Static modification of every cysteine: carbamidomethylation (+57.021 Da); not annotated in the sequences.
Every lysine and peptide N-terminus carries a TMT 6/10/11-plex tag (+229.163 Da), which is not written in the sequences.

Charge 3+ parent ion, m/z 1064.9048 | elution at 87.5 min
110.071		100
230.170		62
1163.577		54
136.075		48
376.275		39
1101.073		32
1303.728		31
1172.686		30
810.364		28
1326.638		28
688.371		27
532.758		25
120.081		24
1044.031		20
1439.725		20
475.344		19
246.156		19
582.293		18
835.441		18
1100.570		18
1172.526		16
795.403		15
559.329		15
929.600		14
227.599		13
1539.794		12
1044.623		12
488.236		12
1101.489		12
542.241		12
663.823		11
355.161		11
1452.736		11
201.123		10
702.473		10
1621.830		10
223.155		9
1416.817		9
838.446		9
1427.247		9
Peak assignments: 110.071: immonium H | 120.081: immonium F | 136.075: immonium Y | 201.123: int VT | 230.170: whole tag | 376.275: y1 | 475.344: y2 | 559.329: b3 | 688.371: b4 | 702.473: y4 | 835.441: b5 | 929.600: y6 | 1044.623: y7 | 1163.577: b8 | 1172.686: y9 | 1303.728: y10 | 1326.638: b9 | 1416.817: y11 | 1439.725: b10 | 1621.830: b12-H2O
ID: SLEEFNDVYLVTHLMGADLNNIVK
Confidence: confident, 99%
PTMs: only the fixed ones | Molecular formula: C138[13C]8H232N32[15N]2O43S | Calculated mass: 3191.6942 Da | Precursor mass error: -0.5 ppm | Matched intensity: 65% | Backbone bonds with an ion: 14 of 23 | Protein match: Mitogen-activated protein kinase 14 (Mapk14, P47811) | Species: Mus musculus | Measured neutral mass: 3191.693 Da | Residues the ladder does not order: S1-E3, N6-V8, V11-H13, G16-A17, L19-N20, N21-I22

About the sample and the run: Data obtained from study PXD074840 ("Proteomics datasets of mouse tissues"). Biological source: Mus musculus. The proteins had been digested by trypsin. Spectra were acquired by HCD fragmentation; the instrument was Orbitrap Exploris 240.